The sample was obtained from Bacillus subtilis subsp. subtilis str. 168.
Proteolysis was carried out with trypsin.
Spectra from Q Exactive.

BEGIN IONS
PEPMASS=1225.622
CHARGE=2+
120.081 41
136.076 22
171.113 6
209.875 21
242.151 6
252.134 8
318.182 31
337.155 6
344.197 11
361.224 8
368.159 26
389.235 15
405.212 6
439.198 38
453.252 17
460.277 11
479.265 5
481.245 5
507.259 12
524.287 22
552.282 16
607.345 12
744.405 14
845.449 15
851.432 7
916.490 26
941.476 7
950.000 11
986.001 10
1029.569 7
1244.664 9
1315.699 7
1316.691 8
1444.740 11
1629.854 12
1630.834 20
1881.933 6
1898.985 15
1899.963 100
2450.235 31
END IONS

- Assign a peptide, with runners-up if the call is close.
  LGFYAPTAGQEASQIATHFALEK, near certain, 99%

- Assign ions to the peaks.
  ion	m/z
immonium F	120.081
immonium Y	136.076
b2	171.113
QI internal	242.151
b3	318.182
GFY internal	368.159
y3	389.235
GFYA internal	439.198
a4	453.252
y4	460.277
b4	481.245
a5	524.287
b5	552.282
y5	607.345
y6	744.405
y7	845.449
y8	916.490
y18-NH3++	941.476
y18++	950.000
y9	1029.569
y11	1244.664
y12	1315.699
y13	1444.740
y18-NH3	1881.933
y18	1898.985
precursor	2450.235

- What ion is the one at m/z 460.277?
  Assignment for m/z 460.277: y4, i.e. the last 4 residues (ALEK), charge 1+.

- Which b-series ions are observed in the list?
  b2, b3, b4 and b5.

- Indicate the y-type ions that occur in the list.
  y3, y4, y5, y6, y7, y8, y9, y11, y12, y13 and y18.

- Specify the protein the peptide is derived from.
  Pyruvate dehydrogenase E1 component subunit alpha (pdhA, P21881), residues 75 to 97.